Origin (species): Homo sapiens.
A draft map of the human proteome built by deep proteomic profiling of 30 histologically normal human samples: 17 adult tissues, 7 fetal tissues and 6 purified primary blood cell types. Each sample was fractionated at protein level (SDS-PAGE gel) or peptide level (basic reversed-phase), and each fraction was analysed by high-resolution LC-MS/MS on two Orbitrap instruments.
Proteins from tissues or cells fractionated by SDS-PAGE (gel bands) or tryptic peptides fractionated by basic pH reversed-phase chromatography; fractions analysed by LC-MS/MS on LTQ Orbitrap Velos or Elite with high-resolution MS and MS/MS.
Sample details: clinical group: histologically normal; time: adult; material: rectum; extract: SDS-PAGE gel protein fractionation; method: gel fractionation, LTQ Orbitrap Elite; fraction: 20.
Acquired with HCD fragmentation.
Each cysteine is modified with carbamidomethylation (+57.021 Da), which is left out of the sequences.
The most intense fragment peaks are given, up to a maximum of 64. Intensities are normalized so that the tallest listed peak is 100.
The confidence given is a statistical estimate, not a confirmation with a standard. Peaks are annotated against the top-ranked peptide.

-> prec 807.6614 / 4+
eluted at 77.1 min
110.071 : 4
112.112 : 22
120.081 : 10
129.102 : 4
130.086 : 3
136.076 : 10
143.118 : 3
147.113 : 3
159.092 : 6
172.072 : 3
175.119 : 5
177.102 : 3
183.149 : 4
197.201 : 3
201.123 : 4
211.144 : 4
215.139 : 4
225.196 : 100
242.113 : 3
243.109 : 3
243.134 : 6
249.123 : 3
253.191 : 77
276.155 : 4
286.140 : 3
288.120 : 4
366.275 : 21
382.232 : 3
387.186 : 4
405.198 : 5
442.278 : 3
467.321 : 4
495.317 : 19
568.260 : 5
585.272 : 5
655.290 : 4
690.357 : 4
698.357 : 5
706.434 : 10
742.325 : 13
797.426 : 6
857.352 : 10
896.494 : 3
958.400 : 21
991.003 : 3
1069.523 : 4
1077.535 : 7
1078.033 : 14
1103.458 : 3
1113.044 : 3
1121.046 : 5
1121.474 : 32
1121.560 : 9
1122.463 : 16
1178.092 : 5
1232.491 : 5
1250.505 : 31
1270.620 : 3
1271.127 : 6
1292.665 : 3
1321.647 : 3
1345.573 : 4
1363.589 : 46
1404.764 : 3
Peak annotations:
y1	147.113
y2	276.155
y3	405.198
y4	568.260
y5	655.290
y6	742.325
y7	857.352
y8	958.400
y10	1250.505
y11	1363.589
y18++	1077.535
y1-H2O	129.102
y1-NH3	130.086
y3-H2O	387.186
y9-H2O	1103.458
y10-H2O	1232.491
y11-H2O	1345.573
a2	143.118
Imm-H	110.071
Imm-Y	136.076
Imm-W	159.092
y18++ 13C	1078.033
Proposed sequence: LGYWN[Deamidated]IRGLAHSIRLLLEYTDSSYEEK, more likely than not / LGYWNIRGLAHSIRLLLEYTDSSYEEK selected as M+1, less likely
Either deamidation, or the instrument picked a heavier isotope.
Protein: Glutathione S-transferase Mu 2 (GSTM2, P28161)
Residues: 5-31
Species: Homo sapiens
Neutral mass: 3226.616 Da